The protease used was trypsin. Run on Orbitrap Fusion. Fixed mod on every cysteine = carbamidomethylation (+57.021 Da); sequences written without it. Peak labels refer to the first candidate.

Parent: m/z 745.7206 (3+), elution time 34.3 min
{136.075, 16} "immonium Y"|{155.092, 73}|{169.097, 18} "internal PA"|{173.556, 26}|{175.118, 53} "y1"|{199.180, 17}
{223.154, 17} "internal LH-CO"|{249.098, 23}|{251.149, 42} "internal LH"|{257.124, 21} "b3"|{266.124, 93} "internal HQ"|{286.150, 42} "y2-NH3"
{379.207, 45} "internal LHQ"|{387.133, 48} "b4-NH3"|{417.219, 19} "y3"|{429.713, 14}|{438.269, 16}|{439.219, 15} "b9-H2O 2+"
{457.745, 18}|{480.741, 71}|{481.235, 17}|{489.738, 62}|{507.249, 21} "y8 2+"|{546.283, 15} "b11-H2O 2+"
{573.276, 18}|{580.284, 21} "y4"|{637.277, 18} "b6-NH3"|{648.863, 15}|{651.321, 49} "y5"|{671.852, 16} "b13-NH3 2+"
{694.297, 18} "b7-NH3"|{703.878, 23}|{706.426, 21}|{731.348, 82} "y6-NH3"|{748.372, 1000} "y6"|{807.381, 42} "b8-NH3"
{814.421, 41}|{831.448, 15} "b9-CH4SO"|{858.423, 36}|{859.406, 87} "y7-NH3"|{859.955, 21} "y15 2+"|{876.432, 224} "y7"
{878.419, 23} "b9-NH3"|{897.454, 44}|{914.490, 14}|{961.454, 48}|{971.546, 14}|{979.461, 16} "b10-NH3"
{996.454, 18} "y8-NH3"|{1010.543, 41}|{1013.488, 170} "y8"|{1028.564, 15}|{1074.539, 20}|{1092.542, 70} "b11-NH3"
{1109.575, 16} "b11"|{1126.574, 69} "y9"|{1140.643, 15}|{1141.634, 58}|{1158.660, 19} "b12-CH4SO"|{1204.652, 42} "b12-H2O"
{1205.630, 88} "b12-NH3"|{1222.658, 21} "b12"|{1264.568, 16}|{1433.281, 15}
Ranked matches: {"QGAM(ox)LHGLATLLHQPAYNQR": "near certain"}
Modified residues: oxidation on M4 | Calculated monoisotopic mass: 2234.1379 Da | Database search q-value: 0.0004